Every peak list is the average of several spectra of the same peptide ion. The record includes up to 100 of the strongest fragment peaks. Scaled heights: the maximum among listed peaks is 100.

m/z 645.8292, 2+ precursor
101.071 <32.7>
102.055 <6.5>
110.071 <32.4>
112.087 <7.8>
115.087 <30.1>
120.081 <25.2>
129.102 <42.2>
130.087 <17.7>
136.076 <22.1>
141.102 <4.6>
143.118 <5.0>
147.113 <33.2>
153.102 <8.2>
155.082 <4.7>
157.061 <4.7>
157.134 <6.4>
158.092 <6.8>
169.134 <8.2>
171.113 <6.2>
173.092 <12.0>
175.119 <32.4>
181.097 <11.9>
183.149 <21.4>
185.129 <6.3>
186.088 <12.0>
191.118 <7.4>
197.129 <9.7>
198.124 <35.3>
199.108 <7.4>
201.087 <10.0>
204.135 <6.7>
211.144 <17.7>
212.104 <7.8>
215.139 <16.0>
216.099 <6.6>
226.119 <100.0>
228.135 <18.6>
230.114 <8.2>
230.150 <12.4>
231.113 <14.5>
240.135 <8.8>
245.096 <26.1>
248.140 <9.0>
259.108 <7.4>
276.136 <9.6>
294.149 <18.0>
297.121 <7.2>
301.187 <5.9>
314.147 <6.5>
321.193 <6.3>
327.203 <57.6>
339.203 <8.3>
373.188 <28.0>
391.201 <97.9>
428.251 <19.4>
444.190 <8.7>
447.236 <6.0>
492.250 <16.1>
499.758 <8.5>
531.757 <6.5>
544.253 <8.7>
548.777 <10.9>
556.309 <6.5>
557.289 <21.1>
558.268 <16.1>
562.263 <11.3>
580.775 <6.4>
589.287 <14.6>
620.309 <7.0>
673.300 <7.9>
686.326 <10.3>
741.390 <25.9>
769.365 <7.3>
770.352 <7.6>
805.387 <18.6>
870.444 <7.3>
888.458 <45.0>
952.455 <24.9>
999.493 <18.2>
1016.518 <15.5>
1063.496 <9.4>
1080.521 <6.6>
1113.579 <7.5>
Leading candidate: IPQFGQQTPM[Oxidation]K, 99%
Molecular formula: C57H91N15O17S | Source protein: Uncharacterized oxidoreductase YghA (yghA, P0AG84) | Location: 247-257 | Organism: Escherichia coli | Residues the ladder does not order: G5-Q6
Labelled peaks:
101.071  Imm-Q
120.081  Imm-F
129.102  y1-H2O
130.087  y1-NH3
147.113  y1
183.149  a2
211.144  b2
230.150  y2-CH4SO
276.136  y2-H2O
294.149  y2
314.147  int(GQQ)
321.193  b3-H2O
327.203  y3-CH4SO
339.203  b3
373.188  y3-H2O
391.201  y3
428.251  y4-CH4SO
492.250  y4
531.757  y9-H2O(2+)
556.309  y5-CH4SO
557.289  y10-CH4SO(2+)
558.268  int(PQFGQ)
580.775  y10-NH3(2+)
589.287  y10(2+)
620.309  y5
686.326  int(PQFGQQ)
741.390  y7-CH4SO
805.387  y7
888.458  y8-CH4SO
952.455  y8
1016.518  y9-CH4SO
1063.496  y9-NH3
1080.521  y9
1113.579  y10-CH4SO

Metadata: Material from Escherichia coli was analysed. Precursors were fragmented using HCD.